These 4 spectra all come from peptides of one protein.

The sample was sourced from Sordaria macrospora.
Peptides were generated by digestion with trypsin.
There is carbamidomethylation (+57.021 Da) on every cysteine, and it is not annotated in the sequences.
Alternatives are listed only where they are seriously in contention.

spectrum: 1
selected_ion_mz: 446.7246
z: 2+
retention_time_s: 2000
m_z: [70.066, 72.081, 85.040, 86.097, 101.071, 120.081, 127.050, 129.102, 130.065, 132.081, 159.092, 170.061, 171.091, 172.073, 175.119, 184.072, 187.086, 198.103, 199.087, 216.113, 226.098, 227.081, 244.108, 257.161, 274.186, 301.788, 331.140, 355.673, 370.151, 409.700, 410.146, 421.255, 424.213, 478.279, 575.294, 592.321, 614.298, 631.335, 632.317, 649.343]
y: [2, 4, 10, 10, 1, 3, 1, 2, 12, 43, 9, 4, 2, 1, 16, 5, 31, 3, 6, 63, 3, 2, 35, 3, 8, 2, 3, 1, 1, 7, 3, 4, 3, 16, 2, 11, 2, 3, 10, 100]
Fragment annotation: 72.081 [imm V]; 120.081 [imm F]; 159.092 [imm W]; 172.073 [int. GN]; 175.119 [y1]; 216.113 [a2]; 226.098 [b2-H2O]; 244.108 [b2]; 257.161 [y2-NH3]; 274.186 [y2]; 409.700 [y7-NH3 2+]; 421.255 [y3]; 478.279 [y4]; 575.294 [y5-NH3]; 592.321 [y5]; 632.317 [y6-NH3]; 649.343 [y6]
Rank 1: GWGNGFVR (0.99)

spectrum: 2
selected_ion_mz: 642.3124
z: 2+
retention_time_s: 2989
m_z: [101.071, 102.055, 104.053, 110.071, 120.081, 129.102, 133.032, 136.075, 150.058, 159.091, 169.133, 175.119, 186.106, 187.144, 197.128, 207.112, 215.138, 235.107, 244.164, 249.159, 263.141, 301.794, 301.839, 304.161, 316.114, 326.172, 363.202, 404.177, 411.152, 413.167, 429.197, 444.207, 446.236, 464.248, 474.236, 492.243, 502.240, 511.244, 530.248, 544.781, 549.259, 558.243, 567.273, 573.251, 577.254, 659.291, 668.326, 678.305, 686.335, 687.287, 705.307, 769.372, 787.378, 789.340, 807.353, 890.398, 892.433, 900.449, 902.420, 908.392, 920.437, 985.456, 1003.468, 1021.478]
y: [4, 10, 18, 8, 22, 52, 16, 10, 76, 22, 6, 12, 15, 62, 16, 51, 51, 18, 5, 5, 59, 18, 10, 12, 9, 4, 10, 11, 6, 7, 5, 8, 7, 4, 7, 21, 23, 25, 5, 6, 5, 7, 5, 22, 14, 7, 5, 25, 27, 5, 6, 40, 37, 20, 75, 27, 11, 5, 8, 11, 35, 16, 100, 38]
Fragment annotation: 102.055 [imm E]; 104.053 [imm M]; 120.081 [imm F]; 150.058 [y1]; 187.144 [int. IT-CO]; 197.128 [int. IT-H2O]; 207.112 [a2]; 215.138 [int. IT]; 235.107 [b2]; 263.141 [y2]; 316.114 [int. EGE]; 363.202 [b3]; 404.177 [b7 2+]; 429.197 [int. GEEI]; 444.207 [int. KEGE]; 464.248 [a4]; 474.236 [b4-H2O]; 492.243 [b4]; 502.240 [b9-H2O 2+]; 511.244 [b9 2+]; 549.259 [b5]; 678.305 [b6]; 789.340 [b7-H2O]; 807.353 [b7]; 892.433 [a8]; 902.420 [b8-H2O]; 920.437 [b8]; 1003.468 [b9-H2O]; 1021.478 [b9]
Rank 1: SFKEGEEITIM (0.99)

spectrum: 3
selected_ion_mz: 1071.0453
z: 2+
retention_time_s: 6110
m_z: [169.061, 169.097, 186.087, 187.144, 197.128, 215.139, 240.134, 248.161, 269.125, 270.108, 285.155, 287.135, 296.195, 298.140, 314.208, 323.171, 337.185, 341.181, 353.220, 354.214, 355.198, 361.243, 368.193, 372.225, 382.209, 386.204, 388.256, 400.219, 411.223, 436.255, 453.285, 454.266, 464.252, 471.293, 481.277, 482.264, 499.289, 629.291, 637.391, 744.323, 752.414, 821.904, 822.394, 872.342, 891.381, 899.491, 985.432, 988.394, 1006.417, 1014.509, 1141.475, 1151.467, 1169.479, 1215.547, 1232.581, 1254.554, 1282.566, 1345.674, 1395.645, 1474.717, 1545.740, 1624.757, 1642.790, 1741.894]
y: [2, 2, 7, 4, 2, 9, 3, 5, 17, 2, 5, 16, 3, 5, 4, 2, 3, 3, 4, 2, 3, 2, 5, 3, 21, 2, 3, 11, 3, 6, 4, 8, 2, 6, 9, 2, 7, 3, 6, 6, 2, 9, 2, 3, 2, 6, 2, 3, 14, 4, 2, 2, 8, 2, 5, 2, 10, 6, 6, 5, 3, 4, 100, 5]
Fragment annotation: 169.061 [b2-NH3]; 169.097 [int. PA]; 186.087 [b2]; 187.144 [int. TL-CO]; 197.128 [int. VP]; 215.139 [int. TL]; 248.161 [y2]; 269.125 [b3-H2O]; 270.108 [b3-NH3]; 287.135 [b3]; 296.195 [int. TLV-H2O]; 298.140 [int. PAE]; 314.208 [int. TLV]; 361.243 [y3]; 372.225 [a4]; 382.209 [b4-H2O]; 400.219 [b4]; 411.223 [int. PAEL]; 471.293 [a5]; 481.277 [b5-H2O]; 482.264 [b5-NH3]; 499.289 [b5]; 629.291 [int. PAELW(diox)]; 637.391 [y5]; 744.323 [int. PAELW(diox)D]; 752.414 [y6]; 821.904 [y13 2+]; 899.491 [y7]; 1014.509 [y8]; 1215.547 [y9-NH3]; 1232.581 [y9]; 1345.674 [y10]; 1474.717 [y11]; 1545.740 [y12]; 1624.757 [y13-H2O]; 1642.790 [y13]; 1741.894 [y14]
Rank 1: GQTLVPAELW(diox)DFDYLITK (0.90)

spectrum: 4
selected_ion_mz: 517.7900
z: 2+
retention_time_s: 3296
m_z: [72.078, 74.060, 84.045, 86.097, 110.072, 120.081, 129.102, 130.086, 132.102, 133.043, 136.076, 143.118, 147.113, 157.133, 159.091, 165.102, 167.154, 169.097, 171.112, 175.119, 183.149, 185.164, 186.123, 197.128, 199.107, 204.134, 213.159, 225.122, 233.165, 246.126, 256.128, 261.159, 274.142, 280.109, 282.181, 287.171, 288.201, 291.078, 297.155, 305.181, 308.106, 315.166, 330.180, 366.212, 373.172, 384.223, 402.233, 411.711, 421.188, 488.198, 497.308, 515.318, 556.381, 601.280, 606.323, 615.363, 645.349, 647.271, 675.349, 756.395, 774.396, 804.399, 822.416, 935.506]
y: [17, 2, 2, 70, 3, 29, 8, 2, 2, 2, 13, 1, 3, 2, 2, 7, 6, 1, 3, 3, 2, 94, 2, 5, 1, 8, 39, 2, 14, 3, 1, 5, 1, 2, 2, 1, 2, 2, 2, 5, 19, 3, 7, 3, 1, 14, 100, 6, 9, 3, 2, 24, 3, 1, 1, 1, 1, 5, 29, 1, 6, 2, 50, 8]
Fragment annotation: 74.060 [imm T]; 86.097 [imm L/I]; 120.081 [imm F]; 129.102 [y1-H2O]; 130.086 [y1-NH3]; 133.043 [imm C(cam)]; 147.113 [y1]; 171.112 [int. PT-CO]; 185.164 [a2]; 186.123 [y2-H2O]; 199.107 [int. PT]; 204.134 [y2]; 213.159 [b2]; 233.165 [int. LF-CO]; 256.128 [int. PTG]; 261.159 [int. LF]; 280.109 [int. FC-CO]; 287.171 [y3-H2O]; 305.181 [y3]; 308.106 [int. FC]; 384.223 [y4-H2O]; 402.233 [y4]; 411.711 [y7 2+]; 421.188 [int. LFC]; 497.308 [y5-H2O]; 515.318 [y5]; 675.349 [y6]; 804.399 [y7-H2O]; 822.416 [y7]; 935.506 [y8]
Rank 1: VLFCIPTGK (0.99)

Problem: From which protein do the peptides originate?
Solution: glutamate--tRNA ligase (SMACR_05130, A0A8S8ZMM9).

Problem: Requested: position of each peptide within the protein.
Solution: SFKEGEEITIM (474-484), GWGNGFVR (485-492), GQTLVPAELWDFDYLITK (528-545), VLFCIPTGK (609-617).

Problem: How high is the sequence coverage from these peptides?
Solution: Of the 621 residues in the protein, the peptides cover 46, or 7%.